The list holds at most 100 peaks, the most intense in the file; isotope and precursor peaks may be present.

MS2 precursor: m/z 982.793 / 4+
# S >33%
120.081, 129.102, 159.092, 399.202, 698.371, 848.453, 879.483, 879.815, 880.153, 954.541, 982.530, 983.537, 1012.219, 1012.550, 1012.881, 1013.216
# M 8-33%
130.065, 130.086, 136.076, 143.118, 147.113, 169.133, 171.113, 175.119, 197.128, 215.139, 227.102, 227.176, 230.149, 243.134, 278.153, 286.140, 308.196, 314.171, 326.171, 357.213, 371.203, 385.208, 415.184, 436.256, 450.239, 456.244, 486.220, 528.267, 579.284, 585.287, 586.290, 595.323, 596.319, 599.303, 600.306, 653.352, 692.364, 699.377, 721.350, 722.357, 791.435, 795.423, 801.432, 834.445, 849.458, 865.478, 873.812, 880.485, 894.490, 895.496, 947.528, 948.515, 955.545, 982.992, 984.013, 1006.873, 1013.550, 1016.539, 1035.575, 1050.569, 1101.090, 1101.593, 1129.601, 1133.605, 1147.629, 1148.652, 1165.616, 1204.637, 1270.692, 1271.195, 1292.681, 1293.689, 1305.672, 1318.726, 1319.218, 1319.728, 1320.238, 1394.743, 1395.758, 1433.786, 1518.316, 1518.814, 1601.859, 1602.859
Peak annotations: 147.11 [y1], 278.15 [y2], 450.24 [y4], 579.28 [y5], 692.36 [y6], 791.44 [y7], 848.45 [y8], 947.53 [y9], 1147.63 [y11], 1601.86 [y15], 801.43 [y15 2+], 865.48 [y16 2+], 1101.09 [y21 2+], 1318.73 [y25 2+], 879.48 [y25 3+], 1012.22 [y29 3+], 171.11 [b2], 286.14 [b3], 385.21 [b4], 456.24 [b5], 585.29 [b6], 698.37 [b7], 795.42 [b8], 894.49 [b9], 1292.68 [b13], 129.10 [y1-H2O], 130.09 [y1-NH3], 143.12 [a2], 357.21 [a4], 169.13 [PV-CO internal], 197.13 [PV internal], 215.14 [EL-CO internal], 230.15 [TK internal], 243.13 [EL internal], 308.20 [PPI internal], 314.17 [VDV internal], 399.20 [PPGF internal], 415.18 [DVAE internal], 436.26 [PPIQ internal], 595.32 [PVPPGF internal], 120.08 [imm F], 586.29 [b6 isotope], 699.38 [b7 isotope], 849.46 [y8 isotope], 879.82 [y25 3+ isotope], 880.15 [y25 3+ 2nd isotope], 880.49 [y25 3+ 3rd isotope], 895.50 [b9 isotope], 1012.55 [y29 3+ isotope], 1012.88 [y29 3+ 2nd isotope], 1013.22 [y29 3+ 3rd isotope], 1101.59 [y21 2+ isotope], 1293.69 [b13 isotope], 1319.22 [y25 2+ isotope], 1319.73 [y25 2+ 2nd isotope], 1320.24 [y25 2+ 3rd isotope], 1602.86 [y15 isotope]
Possible sequences: {"AVDVAELPVPPGFPPIQGLEATKPTQQSLVGVLETAMK": "90%"}
Modified residues: none
Formula: C178H291N43O54S
Calculated mass: 3927.1067 Da
Backbone bonds with an ion: 21 of 37
From protein: Coiled-coil and C2 domain-containing protein 1A (CC2D1A, Q6P1N0)
Position in protein: 397-434
Organism: Homo sapiens
Observed mass: 3927.143 Da

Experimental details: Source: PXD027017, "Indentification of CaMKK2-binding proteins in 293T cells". The sample is from Homo sapiens. Conditions of this sample: strain: HEK293T; material: cells; genotype: overexpression of Flag-CaMKK2; treatment: pull-down with bait Flag-CaMKK2; extract: anti-Flag immunoprecipitate. enzyme=trypsin. Fragmentation: HCD; instrument: Q Exactive.